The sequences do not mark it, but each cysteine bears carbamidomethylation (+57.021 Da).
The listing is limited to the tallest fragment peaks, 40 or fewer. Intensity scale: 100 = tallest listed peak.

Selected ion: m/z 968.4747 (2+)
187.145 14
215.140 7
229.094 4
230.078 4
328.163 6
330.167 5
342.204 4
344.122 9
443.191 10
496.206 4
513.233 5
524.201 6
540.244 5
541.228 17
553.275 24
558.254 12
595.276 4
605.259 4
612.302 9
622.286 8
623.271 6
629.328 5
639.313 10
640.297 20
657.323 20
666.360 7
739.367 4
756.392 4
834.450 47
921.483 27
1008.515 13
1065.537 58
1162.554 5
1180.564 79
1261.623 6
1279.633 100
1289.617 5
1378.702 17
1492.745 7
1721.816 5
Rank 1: TLDNNVVN[Deamidated]GSSPAIRTNY (0.99)
Modified residues: deamidation on N8; Formula: C81H130N24O31; Precursor mass error: +0.8 ppm; Cleavages seen: 12 of 17; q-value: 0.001; Species: Homo sapiens; Observed mass: 1934.935 Da
Fragment annotation:
187.145 14 a2
215.140 7 b2
229.094 4 internal NN
230.078 4 internal DN
328.163 6 internal NNV
330.167 5 b3
342.204 4 unassigned
344.122 9 internal DNN
443.191 10 internal DNNV
496.206 4 unassigned
513.233 5 unassigned
524.201 6 unassigned
540.244 5 b5-H2O
541.228 17 b5-NH3
553.275 24 y4
558.254 12 b5
595.276 4 unassigned
605.259 4 unassigned
612.302 9 unassigned
622.286 8 unassigned
623.271 6 unassigned
629.328 5 a6
639.313 10 b6-H2O
640.297 20 b6-NH3
657.323 20 b6
666.360 7 y5
739.367 4 b7-NH3
756.392 4 b7
834.450 47 y7
921.483 27 y8
1008.515 13 y9
1065.537 58 y10
1162.554 5 y11-H2O
1180.564 79 y11
1261.623 6 y12-H2O
1279.633 100 y12
1289.617 5 unassigned
1378.702 17 y13
1492.745 7 y14
1721.816 5 y16

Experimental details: The sample was obtained from Homo sapiens. Sample conditions: method: Orbitrap Fusion Lumos, chymotrypsin digest, EThcD. Protease: chymotrypsin. The spectra were recorded with HCD fragmentation.